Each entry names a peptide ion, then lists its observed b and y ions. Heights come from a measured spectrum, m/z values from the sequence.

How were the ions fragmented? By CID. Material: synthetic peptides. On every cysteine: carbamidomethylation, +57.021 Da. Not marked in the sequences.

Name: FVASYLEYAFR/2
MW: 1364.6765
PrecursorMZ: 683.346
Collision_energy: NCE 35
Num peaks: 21
247.144 21 b2
318.181 11 b3
322.187 30 y2
393.224 19 y3
405.213 7 b4
481.243 2 y7^2
524.759 1 y8^2
556.288 46 y4
560.277 9 y9^2
568.277 15 b5
609.811 2 y10^2
685.330 1 y5
798.414 74 y6
810.403 16 b7
961.478 31 y7
973.467 9 b8
1044.504 23 b9
1048.510 41 y8
1119.547 100 y9
1191.572 5 b10
1218.615 2 y10

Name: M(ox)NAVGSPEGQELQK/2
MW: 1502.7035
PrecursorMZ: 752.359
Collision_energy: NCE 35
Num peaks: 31
262.086 14 b2
275.171 2 y2
333.123 27 b3
388.255 4 y3
416.214 1 y7^2
432.191 26 b4
464.740 1 y8^2
489.213 3 b5
508.256 1 y9^2
517.298 7 y4
536.767 1 y10^2
576.245 10 b6
586.301 1 y11^2
621.820 1 y12^2
645.357 1 y5
673.297 1 b7
678.841 1 y13^2
702.378 11 y6
802.340 4 b8
831.421 1 y7
859.361 1 b9
928.473 75 y8
987.420 3 b10
1015.505 18 y9
1072.527 100 y10
1116.463 4 b11
1171.595 32 y11
1229.547 3 b12
1242.632 8 y12
1356.675 1 y13
1357.605 6 b13

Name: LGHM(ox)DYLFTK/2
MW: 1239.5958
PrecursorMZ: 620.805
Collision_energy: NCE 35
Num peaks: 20
248.160 3 y2
308.172 5 b3
336.192 1 y5^2
395.229 5 y3
455.207 3 b4
467.223 1 y7^2
497.229 1 b8^2
508.313 4 y4
535.752 100 y8^2
564.263 17 y9^2
570.234 5 b5
671.376 8 y5
733.297 2 b6
786.403 7 y6
846.381 5 b7
933.439 11 y7
993.450 6 b8
1070.498 1 y8
1094.498 3 b9
1127.519 1 y9

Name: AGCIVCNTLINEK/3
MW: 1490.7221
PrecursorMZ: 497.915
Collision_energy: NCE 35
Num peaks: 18
147.113 10 y1
252.145 1 y4^2
276.155 1 y2
289.096 1 b3
308.687 1 y5^2
359.211 1 y6^2
402.181 5 b4
501.249 2 b5
602.324 5 y10^2
616.366 8 y5
682.339 100 y11^2
710.850 1 y12^2
717.414 89 y6
775.323 4 b7
989.454 1 b9
1102.538 2 b10
1203.640 1 y10
1216.581 1 b11

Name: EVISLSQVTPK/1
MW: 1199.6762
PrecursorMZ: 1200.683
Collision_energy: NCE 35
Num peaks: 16
342.202 3 b3
345.213 19 y3
429.234 29 b4
444.282 29 y4
542.318 34 b5
572.340 36 y5
629.350 24 b6
659.372 100 y6
757.409 70 b7
772.456 32 y7
856.477 89 b8
859.488 92 y8
957.525 68 b9
972.572 58 y9
1054.578 8 b10
1071.641 25 y10

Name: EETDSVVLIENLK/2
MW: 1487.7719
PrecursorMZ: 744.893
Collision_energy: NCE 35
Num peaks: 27
259.092 3 b2
260.197 2 y2
360.140 3 b3
365.229 1 y6^2
374.240 16 y3
464.297 1 y8^2
475.167 3 b4
503.282 92 y4
562.199 4 b5
565.327 1 y10^2
615.851 12 y11^2
616.366 66 y5
661.268 31 b6
680.372 6 y12^2
729.451 82 y6
760.336 8 b7
828.519 100 y7
873.420 20 b8
927.587 15 y8
986.504 29 b9
1014.619 10 y9
1115.547 11 b10
1129.646 7 y10
1229.590 3 b11
1230.694 15 y11
1342.674 8 b12
1359.737 3 y12

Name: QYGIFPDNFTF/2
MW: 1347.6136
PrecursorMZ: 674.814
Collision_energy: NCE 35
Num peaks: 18
267.134 29 y2
292.129 5 b2
349.151 4 b3
414.202 8 y3
462.235 30 b4
528.245 31 y4
609.303 100 b5
643.272 41 y5
706.356 5 b6
740.325 99 y6
821.383 9 b7
887.393 36 y7
935.426 7 b8
1000.477 1 y8
1057.499 1 y9
1082.494 31 b9
1183.542 34 b10
1220.562 4 y10

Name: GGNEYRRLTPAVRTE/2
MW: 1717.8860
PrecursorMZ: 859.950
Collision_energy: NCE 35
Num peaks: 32
358.136 1 b4
387.211 1 y7^2
405.209 2 y3
417.204 1 b7^2
504.278 2 y4
521.199 1 b5
521.804 2 y9^2
524.270 1 b9^2
575.315 1 y5
599.854 5 y10^2
608.315 3 b11^2
657.849 5 b12^2
672.367 25 y6
677.300 14 b6
681.386 46 y11^2
735.900 100 b13^2
745.907 12 y12^2
773.415 71 y7
786.424 40 b14^2
802.929 4 y13^2
831.440 6 y14^2
833.401 20 b7
886.499 11 y8
946.485 3 b8
1042.600 10 y9
1047.533 1 b9
1144.586 1 b10
1198.702 1 y10
1215.623 1 b11
1314.691 4 b12
1470.792 1 b13
1661.872 1 y14

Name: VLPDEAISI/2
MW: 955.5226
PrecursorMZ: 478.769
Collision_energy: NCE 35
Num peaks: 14
213.160 13 b2
219.134 56 y2
310.213 2 b3
332.218 16 y3
403.255 28 y4
425.239 8 b4
532.298 1 y5
554.282 25 b5
625.319 22 b6
647.325 1 y6
738.403 100 b7
744.377 23 y7
825.435 50 b8
857.461 1 y8

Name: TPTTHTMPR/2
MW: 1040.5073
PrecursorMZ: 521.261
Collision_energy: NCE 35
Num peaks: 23
175.119 4 y1
199.108 8 b2
252.634 1 y4^2
272.172 28 y2
300.155 6 b3
320.158 1 b6^2
321.163 34 y5^2
371.687 16 y6^2
385.679 5 b7^2
401.203 10 b4
403.212 28 y3
422.211 100 y7^2
434.205 3 b8^2
470.737 89 y8^2
504.260 70 y4
538.262 9 b5
639.310 11 b6
641.319 66 y5
742.366 50 y6
770.350 20 b7
843.414 42 y7
867.403 2 b8
940.467 2 y8

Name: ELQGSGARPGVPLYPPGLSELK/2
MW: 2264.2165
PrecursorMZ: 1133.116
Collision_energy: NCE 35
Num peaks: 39
371.193 1 b3
389.239 1 y3
476.271 3 y4
526.778 1 b11^2
572.267 1 b6
589.356 1 y5
643.305 1 b7
646.377 4 y6
713.378 2 b14^2
743.430 8 y7
799.406 10 b8
810.431 1 b16^2
811.967 1 y15^2
840.483 74 y8
847.485 1 y16^2
875.996 3 y17^2
896.458 1 b9
919.512 4 y18^2
938.999 1 b19^2
953.480 7 b10
1003.521 15 b20^2
1003.546 15 y9
1052.548 26 b11
1060.063 5 b21^2
1068.594 7 y21^2
1116.630 4 y10
1149.601 1 b12
1213.683 25 y11
1262.685 11 b13
1312.751 1 y12
1369.773 1 y13
1425.749 100 b14
1466.825 11 y14
1522.801 4 b15
1619.854 1 b16
1622.927 2 y15
1789.960 5 b18
1876.992 1 b19
1895.039 1 y19

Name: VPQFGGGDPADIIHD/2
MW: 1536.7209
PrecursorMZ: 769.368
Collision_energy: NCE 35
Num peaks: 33
271.104 33 y2
325.187 6 b3
384.188 15 y3
390.698 2 y7^2
448.211 1 y8^2
472.255 14 b4
476.722 1 y9^2
497.272 29 y4
505.233 1 y10^2
529.277 8 b5
533.744 1 y11^2
586.298 6 b6
607.278 3 y12^2
612.299 10 y5
643.320 6 b7
671.307 15 y13^2
683.336 5 y6
702.849 68 b14^2
719.833 91 y14^2
758.347 42 b8
780.389 100 y7
855.400 2 b9
895.416 11 y8
926.437 7 b10
952.437 13 y9
1009.458 26 y10
1041.464 39 b11
1066.480 62 y11
1154.548 26 b12
1213.548 46 y12
1267.632 61 b13
1341.607 7 y13
1438.660 1 y14